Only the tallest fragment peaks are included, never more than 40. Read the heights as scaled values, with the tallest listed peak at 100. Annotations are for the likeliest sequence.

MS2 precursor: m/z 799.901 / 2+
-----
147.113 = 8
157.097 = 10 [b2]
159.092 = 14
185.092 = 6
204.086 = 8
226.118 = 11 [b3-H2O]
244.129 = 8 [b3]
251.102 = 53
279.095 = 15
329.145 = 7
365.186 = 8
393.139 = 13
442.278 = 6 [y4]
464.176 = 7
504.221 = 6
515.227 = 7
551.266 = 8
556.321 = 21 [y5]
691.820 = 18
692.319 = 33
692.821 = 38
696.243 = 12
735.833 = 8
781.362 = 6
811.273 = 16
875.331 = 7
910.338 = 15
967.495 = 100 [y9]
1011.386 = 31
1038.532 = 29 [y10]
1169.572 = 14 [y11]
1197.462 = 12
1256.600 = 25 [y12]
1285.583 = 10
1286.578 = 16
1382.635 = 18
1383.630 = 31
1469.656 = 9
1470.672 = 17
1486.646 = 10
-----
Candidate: VGSVSMAPQADNPLGR - 99%
PTMs: none
Chemical formula: C66H111N21O23S
Share of listed intensity explained: 32%
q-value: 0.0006
From protein: Vacuolar protein sorting 13 homolog B (Vps13b, A0A8I5Y7Q0)
Stretches of unproven order: V1-G2, P8-D11, P13-R16

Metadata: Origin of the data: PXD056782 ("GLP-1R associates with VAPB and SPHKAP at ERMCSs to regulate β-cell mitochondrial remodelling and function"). Sample species: Rattus norvegicus. Sample conditions: material: beta cell line (insulinoma cells); extract: anti-FLAG co-immunoprecipitate, on-bead tryptic digest. Digestion enzyme: trypsin. The peptide ions were fragmented by HCD; the mass spectrometer was Q Exactive.